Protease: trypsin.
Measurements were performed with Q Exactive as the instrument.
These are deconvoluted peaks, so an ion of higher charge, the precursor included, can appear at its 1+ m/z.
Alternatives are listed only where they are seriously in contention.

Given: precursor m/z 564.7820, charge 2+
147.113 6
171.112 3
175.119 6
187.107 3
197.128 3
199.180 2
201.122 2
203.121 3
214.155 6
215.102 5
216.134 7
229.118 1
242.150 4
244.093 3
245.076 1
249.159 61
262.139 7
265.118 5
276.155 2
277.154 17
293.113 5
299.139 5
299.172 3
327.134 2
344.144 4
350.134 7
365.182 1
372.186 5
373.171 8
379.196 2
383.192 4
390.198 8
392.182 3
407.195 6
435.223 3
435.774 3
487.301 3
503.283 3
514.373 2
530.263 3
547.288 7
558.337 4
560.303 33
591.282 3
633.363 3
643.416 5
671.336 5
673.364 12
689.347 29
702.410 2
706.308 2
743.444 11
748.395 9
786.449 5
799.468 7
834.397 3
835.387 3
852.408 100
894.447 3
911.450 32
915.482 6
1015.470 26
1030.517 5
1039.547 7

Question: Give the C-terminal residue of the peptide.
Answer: Residue: lysine (K).

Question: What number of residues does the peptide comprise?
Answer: The peptide is 9 residues long.

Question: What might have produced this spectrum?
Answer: LYYEGLQDK (prob. 99%)

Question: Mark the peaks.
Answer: {"147.11": "y1", "262.14": "y2", "390.20": "y3", "503.28": "y4", "560.30": "y5", "689.35": "y6", "852.41": "y7", "1015.47": "y8", "277.15": "b2", "372.19": "y3-H2O", "373.17": "y3-NH3", "671.34": "y6-H2O", "834.40": "y7-H2O", "835.39": "y7-NH3", "249.16": "a2", "171.11": "internal GL", "214.16": "internal LQ-CO", "242.15": "internal LQ", "244.09": "internal QD", "265.12": "internal YE-CO", "293.11": "internal YE", "299.14": "internal YY-CO", "299.17": "internal GLQ", "327.13": "internal YY", "350.13": "internal YEG"}

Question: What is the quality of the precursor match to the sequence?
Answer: The error is -0.4 ppm relative to the theoretical m/z of 564.7822.